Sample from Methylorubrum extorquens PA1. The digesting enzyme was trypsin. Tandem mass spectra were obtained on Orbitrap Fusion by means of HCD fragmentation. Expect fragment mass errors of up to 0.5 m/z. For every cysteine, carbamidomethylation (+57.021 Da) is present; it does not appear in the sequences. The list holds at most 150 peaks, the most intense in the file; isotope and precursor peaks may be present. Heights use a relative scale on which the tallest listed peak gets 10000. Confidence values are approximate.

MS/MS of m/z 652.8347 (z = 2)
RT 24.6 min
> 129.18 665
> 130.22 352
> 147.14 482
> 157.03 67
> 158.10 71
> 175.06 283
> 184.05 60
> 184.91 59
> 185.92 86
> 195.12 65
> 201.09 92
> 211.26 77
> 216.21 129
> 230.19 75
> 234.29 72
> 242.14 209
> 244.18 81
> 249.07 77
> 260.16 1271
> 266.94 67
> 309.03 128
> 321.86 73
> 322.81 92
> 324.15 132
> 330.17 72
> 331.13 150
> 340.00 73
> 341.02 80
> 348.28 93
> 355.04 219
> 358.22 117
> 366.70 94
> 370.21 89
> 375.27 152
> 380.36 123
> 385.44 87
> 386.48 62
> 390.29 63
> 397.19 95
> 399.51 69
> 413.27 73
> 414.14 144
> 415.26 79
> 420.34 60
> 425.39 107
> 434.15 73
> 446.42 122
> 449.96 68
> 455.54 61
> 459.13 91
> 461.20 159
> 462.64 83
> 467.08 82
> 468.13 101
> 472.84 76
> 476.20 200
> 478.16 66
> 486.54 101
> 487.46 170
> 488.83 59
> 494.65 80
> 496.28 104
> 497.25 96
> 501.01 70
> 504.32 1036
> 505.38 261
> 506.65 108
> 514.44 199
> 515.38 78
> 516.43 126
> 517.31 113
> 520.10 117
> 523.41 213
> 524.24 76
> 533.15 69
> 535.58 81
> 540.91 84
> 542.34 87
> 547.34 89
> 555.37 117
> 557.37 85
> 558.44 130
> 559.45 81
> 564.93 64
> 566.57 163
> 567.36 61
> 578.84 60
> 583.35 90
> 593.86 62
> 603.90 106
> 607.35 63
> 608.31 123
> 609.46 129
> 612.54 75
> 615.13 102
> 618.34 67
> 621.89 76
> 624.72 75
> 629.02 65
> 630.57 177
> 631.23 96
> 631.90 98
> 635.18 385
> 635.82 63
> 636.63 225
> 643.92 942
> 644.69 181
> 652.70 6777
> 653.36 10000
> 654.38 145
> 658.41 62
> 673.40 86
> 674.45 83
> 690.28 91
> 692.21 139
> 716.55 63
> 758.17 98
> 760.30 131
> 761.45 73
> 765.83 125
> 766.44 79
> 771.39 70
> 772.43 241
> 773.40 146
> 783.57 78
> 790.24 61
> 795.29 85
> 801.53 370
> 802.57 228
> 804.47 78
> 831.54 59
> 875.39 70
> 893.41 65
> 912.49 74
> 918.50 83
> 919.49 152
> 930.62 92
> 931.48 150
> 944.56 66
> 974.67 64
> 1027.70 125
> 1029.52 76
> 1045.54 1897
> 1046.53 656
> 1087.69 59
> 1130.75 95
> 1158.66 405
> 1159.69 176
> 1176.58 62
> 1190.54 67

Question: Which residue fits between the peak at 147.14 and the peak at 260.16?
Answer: Between the peaks lies a gap of 113.02, matching leucine or isoleucine (L/I), for which the residue mass is 113.08.

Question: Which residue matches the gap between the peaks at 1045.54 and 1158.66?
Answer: That is a gap of 113.12, so it matches leucine or isoleucine (L/I) (residue mass 113.08).

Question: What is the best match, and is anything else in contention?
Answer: ARFEPGNGTDLK
Assignment confidence: very strong, 99%
Next best: none close

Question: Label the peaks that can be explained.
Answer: 147.14 is y1 +K | 260.16 is y2 +L | 801.53 is y8 | 504.32 is b4 | 658.41 is b6 +PG | 772.43 is b7 +N | 1045.54 is b10 +GTD | 523.41 is b10 2+ | 1158.66 is b11 +L | 129.18 is y1-H2O | 242.14 is y2-H2O | 211.26 is b2-NH3 | 583.35 is b5-H2O | 643.92 is precursor-H2O 2+ | 505.38 is b4 isotope | 773.40 is b7 isotope | 802.57 is y8 isotope | 1046.53 is b10 isotope | 1159.69 is b11 isotope